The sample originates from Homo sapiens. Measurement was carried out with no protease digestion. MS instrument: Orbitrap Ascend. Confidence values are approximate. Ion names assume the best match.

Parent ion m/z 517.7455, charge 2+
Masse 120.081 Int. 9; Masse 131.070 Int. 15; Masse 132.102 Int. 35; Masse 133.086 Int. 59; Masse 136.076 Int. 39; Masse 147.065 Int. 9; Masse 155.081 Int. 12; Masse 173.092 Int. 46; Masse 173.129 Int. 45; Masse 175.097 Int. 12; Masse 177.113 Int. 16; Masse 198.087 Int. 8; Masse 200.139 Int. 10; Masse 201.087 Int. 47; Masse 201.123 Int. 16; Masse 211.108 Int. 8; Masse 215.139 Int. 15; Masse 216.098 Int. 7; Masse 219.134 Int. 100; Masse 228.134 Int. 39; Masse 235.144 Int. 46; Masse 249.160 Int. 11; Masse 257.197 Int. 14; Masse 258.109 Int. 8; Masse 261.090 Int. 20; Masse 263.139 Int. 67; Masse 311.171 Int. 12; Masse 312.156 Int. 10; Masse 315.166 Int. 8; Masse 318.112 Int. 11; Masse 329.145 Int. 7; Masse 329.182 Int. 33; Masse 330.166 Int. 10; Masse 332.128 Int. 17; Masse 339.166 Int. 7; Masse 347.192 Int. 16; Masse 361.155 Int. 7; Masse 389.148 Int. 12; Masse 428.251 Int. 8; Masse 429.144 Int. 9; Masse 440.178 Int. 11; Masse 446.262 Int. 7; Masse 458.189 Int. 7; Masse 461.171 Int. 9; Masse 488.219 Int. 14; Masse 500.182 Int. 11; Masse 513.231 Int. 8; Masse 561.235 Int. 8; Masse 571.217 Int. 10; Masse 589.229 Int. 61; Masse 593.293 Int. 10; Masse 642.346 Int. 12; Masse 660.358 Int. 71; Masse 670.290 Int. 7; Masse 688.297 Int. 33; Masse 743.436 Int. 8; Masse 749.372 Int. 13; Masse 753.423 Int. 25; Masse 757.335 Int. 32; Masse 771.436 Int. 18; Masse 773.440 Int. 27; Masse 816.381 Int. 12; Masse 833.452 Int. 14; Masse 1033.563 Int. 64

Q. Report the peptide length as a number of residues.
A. 10 amino acid residues.

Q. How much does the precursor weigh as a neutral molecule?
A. The value is 1033.476 Da, the product of (m/z − 1.00728) and 2.

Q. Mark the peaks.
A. y1 (132.102) | a2 (173.092) | b2 (201.087) | y2-18 (201.123) | y2 (219.134) | int. GAV (228.134) | int. EGA (258.109) | int. VQS (315.166) | int. MEG (318.112) | y3-18 (329.182) | y3-17 (330.166) | b3 (332.128) | y3 (347.192) | int. MEGA (389.148) | y4-18 (428.251) | y4 (446.262) | b4 (461.171) | b5-18 (500.182) | a6 (561.235) | b6-18 (571.217) | b6 (589.229) | b7-18 (670.290) | b7 (688.297)

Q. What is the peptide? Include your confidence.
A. AEMEGAVQSI
Estimated confidence: 99%

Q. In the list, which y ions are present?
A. y1, y2, y3 and y4.